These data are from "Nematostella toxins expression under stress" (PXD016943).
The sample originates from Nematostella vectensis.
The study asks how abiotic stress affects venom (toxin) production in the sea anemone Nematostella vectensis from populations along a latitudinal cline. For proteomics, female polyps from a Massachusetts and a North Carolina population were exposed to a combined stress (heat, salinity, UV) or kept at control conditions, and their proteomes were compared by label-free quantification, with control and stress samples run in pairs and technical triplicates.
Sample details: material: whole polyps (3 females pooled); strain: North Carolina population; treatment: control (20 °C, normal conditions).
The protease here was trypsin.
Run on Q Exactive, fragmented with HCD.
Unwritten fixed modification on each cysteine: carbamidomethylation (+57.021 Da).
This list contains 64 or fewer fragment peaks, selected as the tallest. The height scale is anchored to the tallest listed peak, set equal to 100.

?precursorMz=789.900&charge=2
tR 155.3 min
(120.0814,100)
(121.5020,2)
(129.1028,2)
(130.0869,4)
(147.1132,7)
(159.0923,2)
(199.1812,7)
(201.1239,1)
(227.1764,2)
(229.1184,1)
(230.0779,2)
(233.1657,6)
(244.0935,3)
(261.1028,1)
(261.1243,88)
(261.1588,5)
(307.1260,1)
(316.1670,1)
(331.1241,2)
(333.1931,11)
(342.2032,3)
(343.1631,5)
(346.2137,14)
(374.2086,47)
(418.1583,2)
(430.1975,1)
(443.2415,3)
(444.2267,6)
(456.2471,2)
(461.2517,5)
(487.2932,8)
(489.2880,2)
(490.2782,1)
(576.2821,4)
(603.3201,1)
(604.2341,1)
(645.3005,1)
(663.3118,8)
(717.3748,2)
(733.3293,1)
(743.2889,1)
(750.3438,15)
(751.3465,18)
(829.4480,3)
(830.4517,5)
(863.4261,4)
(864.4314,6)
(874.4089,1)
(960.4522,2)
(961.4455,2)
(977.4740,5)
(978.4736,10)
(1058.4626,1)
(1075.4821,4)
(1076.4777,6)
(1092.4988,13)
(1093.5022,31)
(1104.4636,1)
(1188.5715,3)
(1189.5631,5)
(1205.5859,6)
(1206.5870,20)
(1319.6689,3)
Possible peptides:
1. [Acetyl]-AFLIDNLSSDQWK (confident, 99%)
Mods: acetylation on the N-terminus | Monoisotopic mass: 1577.7726 Da | Explained intensity: 77% | Bond coverage: 11 of 12 | Protein match: Uncharacterized protein (NEMVEDRAFT_v1g243872, A7SA07) | Species: Nematostella vectensis | Observed mass: 1577.785 Da | Order taken from the database: A1-F2
Identified fragments: 120.0814 is imm. F, 129.1028 is y1-H2O+, 130.0869 is y1-NH3+, 147.1132 is y1+, 159.0923 is imm. W, 199.1812 is int LI-CO, 201.1239 is int LS, 227.1764 is int LI, 229.1184 is int ID, 230.0779 is int DN, 233.1657 is int FL-CO, 244.0935 is int DQ, 261.1243 is b2+, 261.1588 is int FL, 316.1670 is y2-NH3+, 331.1241 is int SDQ, 333.1931 is y2+, 342.2032 is int LID, 343.1631 is int IDN, 346.2137 is a3+, 374.2086 is b3+, 418.1583 is int SSDQ, 430.1975 is int DNLS, 443.2415 is y3-H2O+, 444.2267 is y3-NH3+, 456.2471 is int LIDN, 461.2517 is y3+, 487.2932 is b4+, 576.2821 is y4+, 645.3005 is y5-H2O+, 663.3118 is y5+, 750.3438 is y6+, 829.4480 is b7+, 863.4261 is y7+, 960.4522 is y8-NH3+, 977.4740 is y8+, 1075.4821 is y9-NH3+, 1092.4988 is y9+, 1205.5859 is y10+